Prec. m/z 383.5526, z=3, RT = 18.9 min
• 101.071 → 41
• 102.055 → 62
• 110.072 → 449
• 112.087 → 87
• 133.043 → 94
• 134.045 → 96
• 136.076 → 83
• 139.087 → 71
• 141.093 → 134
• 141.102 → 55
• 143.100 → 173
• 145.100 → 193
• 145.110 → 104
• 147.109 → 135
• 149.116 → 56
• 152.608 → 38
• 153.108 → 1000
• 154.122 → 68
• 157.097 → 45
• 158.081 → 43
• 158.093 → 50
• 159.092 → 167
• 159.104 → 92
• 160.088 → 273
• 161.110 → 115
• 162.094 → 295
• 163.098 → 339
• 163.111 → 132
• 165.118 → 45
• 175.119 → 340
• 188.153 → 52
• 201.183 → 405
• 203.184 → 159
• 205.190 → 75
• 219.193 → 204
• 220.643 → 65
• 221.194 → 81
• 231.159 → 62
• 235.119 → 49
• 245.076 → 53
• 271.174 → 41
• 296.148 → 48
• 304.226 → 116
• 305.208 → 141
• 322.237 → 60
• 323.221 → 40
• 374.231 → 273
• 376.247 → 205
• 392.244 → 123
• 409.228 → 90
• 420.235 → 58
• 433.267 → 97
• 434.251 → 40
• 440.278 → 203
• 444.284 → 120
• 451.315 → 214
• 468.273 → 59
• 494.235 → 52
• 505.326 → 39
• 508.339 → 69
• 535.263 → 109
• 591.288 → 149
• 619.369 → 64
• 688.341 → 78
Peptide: (+304.21)-RPPGFDR [0.90]
Molecular formula: C44[13C]7H81N16[15N]O13 | Matched intensity: 11% | Protein: Dolichyl-diphosphooligosaccharide--protein glycosyltransferase subunit STT3A (STT3A, P46977) | Protein positions: 656-662 | Neutral mass: 1147.636 Da
Peak labels:
* 112.087 = imm(R-NH3)
* 158.093 = y1-NH3
* 175.119 = y1
* 231.159 = b1++
* 271.174 = b2-NH3++
* 296.148 = y5++
* 494.235 = y4
* 591.288 = y5
* 688.341 = y6

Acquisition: Biological source: Homo sapiens. Sample conditions: material: uterosacral ligament connective tissue. Enzyme used for proteolysis: trypsin. Acquisition was done on Q Exactive.